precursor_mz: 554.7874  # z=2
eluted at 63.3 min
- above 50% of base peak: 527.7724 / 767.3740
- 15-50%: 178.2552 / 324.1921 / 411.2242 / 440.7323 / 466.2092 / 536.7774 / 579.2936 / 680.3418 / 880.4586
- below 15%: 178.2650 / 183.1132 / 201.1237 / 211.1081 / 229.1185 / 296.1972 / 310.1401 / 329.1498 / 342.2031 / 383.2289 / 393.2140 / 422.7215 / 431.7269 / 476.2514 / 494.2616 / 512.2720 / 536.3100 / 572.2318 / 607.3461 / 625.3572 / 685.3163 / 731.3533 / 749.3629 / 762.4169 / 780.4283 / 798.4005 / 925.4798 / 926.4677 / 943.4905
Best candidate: EVISTLHYF (prob. 99%)
Intensity explained: 61%
Backbone bonds with an ion: 7 of 8
Source protein: DCC-interacting protein 13-beta (APPL2, Q8NEU8)
Position in protein: 81-89
Species: Homo sapiens
Neutral mass: 1107.560 Da
Stretches of unproven order: E1-V2
Annotated peaks:
a2	201.1237
b2-H2O	211.1081
b2	229.1185
b3-H2O	324.1921
y2	329.1498
b3	342.2031
b4-H2O	411.2242
y7-H2O²⁺	431.7269
y7²⁺	440.7323
y3	466.2092
b5-H2O	512.2720
y4	579.2936
b6-H2O	625.3572
y5	680.3418
y6-H2O	749.3629
b7-H2O	762.4169
y6	767.3740
b7	780.4283
y7	880.4586
b8-H2O	925.4798
b8	943.4905

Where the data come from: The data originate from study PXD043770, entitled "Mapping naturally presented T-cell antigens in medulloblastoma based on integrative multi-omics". Sample species: Homo sapiens. Conditions of this sample: material: brain tumor tissue; clinical group: medulloblastoma; extract: HLA class I immunoprecipitation (W6/32). Take into account that no protease digestion was applied to these peptides. Instrument = Orbitrap Fusion Lumos; fragmentation = CID.